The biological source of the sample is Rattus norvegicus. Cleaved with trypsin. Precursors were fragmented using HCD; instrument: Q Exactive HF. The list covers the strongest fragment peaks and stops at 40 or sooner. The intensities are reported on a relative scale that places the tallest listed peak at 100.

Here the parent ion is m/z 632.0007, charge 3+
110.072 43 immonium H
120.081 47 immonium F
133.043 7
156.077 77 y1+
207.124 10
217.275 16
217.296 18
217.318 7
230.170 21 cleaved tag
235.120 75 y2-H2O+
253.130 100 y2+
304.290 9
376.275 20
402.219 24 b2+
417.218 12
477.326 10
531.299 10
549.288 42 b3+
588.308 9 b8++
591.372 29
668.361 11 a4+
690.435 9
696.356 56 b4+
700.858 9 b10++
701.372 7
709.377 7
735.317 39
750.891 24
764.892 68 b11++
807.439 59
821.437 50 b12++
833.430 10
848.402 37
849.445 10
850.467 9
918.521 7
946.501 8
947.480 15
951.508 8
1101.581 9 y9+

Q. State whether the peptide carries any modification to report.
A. Yes, the peptide is modified: a TMT 6/10/11-plex tag on the N-terminus.

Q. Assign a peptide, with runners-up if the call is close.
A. [+229.1629]-GDFFPPERPQQLPH, 99%

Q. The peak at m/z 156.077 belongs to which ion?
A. The ion y1+ accounts for m/z 156.077: the last residue (H), charge 1+.

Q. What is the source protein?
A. Heterogeneous nuclear ribonucleoprotein M (Hnrnpm, Q62826), residues 246 to 259.

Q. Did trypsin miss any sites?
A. The peptide contains none.

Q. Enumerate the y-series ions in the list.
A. y1, y2 and y9.